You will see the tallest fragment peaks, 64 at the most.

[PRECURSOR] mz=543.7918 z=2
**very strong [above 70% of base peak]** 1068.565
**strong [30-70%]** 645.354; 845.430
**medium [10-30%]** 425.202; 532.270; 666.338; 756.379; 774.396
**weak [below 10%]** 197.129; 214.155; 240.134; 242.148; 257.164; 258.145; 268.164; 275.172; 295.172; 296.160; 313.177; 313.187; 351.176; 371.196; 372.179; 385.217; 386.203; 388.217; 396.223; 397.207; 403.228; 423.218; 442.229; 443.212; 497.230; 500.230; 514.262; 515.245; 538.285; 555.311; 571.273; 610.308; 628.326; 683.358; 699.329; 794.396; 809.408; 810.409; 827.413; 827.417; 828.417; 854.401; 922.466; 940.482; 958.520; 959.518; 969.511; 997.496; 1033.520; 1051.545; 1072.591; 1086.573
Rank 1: QLAELEQQK [99%]
PTMs: none
Molecular formula: C46H79N13O17
Error: -2.4 ppm
Matched intensity: 64%
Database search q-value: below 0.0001
Protein: ATP synthase subunit b (atpF, B2UNX8)
Species: Akkermansia muciniphila
Precursor neutral mass: 1085.569 Da
What each peak is: 275.172 -> y(2) | 403.228 -> y(3) | 532.270 -> y(4) | 645.354 -> y(5) | 774.396 -> y(6) | 845.430 -> y(7) | 423.218 -> y(7) 2+ | 958.520 -> y(8) | 242.148 -> b(2) | 313.187 -> b(3) | 442.229 -> b(4) | 555.311 -> b(5) | 940.482 -> b(8) | 258.145 -> y(2)-NH3 | 385.217 -> y(3)-H2O | 386.203 -> y(3)-NH3 | 514.262 -> y(4)-H2O | 515.245 -> y(4)-NH3 | 628.326 -> y(5)-NH3 | 756.379 -> y(6)-H2O | 827.417 -> y(7)-H2O | 828.417 -> y(7)-NH3 | 295.172 -> b(3)-H2O | 296.160 -> b(3)-NH3 | 425.202 -> b(4)-NH3 | 538.285 -> b(5)-NH3 | 666.338 -> b(6)-H2O | 794.396 -> b(7)-H2O | 922.466 -> b(8)-H2O | 214.155 -> a(2) | 1086.573 -> precursor | 443.212 -> internal AELE | 500.230 -> internal ELEQ | 959.518 -> y(8) isotope

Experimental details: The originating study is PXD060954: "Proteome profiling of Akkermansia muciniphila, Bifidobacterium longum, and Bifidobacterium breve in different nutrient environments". organism=Akkermansia muciniphila ATCC BAA-835. Sample details: strain: ATCC BAA-835; treatment: monoculture; medium: BHI base medium; material: cell pellet; time: 24 h. Peptides were generated by digestion with trypsin. Acquisition instrument: timsTOF Pro.